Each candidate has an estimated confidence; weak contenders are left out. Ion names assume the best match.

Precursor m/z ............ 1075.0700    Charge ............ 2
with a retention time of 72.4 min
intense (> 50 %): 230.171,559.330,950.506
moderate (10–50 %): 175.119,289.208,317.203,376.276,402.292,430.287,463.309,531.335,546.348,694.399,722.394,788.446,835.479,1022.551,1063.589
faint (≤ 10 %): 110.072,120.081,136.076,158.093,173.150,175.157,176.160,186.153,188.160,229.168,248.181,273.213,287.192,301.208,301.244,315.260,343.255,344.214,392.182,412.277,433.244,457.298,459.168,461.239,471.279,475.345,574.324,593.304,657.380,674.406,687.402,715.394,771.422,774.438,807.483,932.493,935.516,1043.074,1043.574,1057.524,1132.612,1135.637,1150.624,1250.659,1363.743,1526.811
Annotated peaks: 376.276 y1 +K[TMT6plex], 463.309 y2 +S, 317.203 b1 +[TMT6plex]-S, 430.287 b2 +L, 559.330 b3 +E, 722.394 b4 +Y, 835.479 b5 +L, 950.506 b6 +D, 1063.589 b7 +L, 1150.624 b8 +S, 546.348 y3-CH4SO, 674.406 y4-CH4SO, 788.446 y5-CH4SO, 935.516 y6-CH4SO, 1022.551 y7-CH4SO, 1135.637 y8-CH4SO, 1250.659 y9-CH4SO, 1363.743 y10-CH4SO, 1526.811 y11-CH4SO, 412.277 b2-H2O, 932.493 b6-H2O, 1132.612 b8-H2O, 289.208 a1, 402.292 a2, 531.335 a3, 694.399 a4, 807.483 a5, 1043.074 prec-CH4SO^2, 392.182 internal YLD, 120.081 immonium F, 136.076 immonium Y, 230.171 intact tag, 1043.574 prec-CH4SO^2+i
Putative IDs:
1. [TMT6plex]-SLEYLDLSFNQM[Oxidation]SK[TMT6plex] | 99%
PTMs: a TMT 6/10/11-plex tag on the N-terminus, oxidation on M12 and a TMT 6/10/11-plex tag on K14
Monoisotopic mass: 2148.1179 Da
Mass error: +3.5 ppm
Explained intensity: 78%
Bond coverage: 10 of 13
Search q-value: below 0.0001
Source protein: Lumican (Lum, P51885)
Stretches of unproven order: F9-M12

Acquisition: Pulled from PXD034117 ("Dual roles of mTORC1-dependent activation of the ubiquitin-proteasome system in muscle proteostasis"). Taxonomy: Mus musculus. Recorded for this sample: material: skeletal muscle. Digestion was done with trypsin. Instrument | Q Exactive HF.